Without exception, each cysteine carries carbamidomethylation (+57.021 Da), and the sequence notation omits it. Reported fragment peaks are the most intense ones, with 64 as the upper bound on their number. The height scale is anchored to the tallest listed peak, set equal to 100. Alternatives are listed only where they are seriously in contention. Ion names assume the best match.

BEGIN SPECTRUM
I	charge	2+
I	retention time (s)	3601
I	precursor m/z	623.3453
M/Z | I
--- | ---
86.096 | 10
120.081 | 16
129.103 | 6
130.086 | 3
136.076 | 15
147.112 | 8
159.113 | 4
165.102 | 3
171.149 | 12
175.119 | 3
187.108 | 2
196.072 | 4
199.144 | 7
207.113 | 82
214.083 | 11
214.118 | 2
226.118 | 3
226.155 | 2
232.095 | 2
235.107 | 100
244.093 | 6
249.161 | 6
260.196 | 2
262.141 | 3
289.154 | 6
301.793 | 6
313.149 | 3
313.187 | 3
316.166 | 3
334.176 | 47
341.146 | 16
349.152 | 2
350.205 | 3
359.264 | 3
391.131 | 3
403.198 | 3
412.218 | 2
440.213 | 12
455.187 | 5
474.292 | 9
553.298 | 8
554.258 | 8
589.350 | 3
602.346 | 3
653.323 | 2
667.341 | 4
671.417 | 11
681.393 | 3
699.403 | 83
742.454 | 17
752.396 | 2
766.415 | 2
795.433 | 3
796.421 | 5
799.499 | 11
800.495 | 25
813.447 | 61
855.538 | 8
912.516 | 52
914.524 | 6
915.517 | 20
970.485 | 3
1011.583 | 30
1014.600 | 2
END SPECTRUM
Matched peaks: 147.112: y1 | 260.196: y2 | 359.264: y3 | 474.292: y4 | 602.346: y5 | 699.403: y6 | 350.205: y6^2+ | 813.447: y7 | 912.516: y8 | 1011.583: y9 | 235.107: b2 | 334.176: b3 | 129.103: y1-H2O | 130.086: y1-NH3 | 681.393: y6-H2O | 795.433: y7-H2O | 796.421: y7-NH3 | 316.166: b3-H2O | 207.113: a2 | 171.149: internal VV-CO | 199.144: internal VV | 214.118: internal VN | 226.118: internal PQ | 244.093: internal QD | 313.187: internal VVN | 341.146: internal PQD | 440.213: internal PQDV | 455.187: internal NPQD | 553.298: internal PQDVL | 86.096: imm(L/I) | 120.081: imm(F)
First choice: SFVVNPQDVLK
Conf.: secure
Also possible: none found
Modified residues: none | Elemental formula: C57H92N14O17 | Intensity explained: 75% | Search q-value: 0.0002 | Protein match: NmrA-like domain-containing protein (SMACR_06926, A0A8S8ZX20) | Residues: 242-252 | Termini: one end was not made by the enzyme | Residues whose order the peaks leave open: S1-F2

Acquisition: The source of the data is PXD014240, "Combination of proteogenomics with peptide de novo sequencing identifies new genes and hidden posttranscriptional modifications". Organism(s): Sordaria macrospora. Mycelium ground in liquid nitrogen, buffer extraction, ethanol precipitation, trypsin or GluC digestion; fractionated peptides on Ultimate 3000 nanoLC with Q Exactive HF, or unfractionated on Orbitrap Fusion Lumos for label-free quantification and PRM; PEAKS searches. Peptides were produced with trypsin as the protease.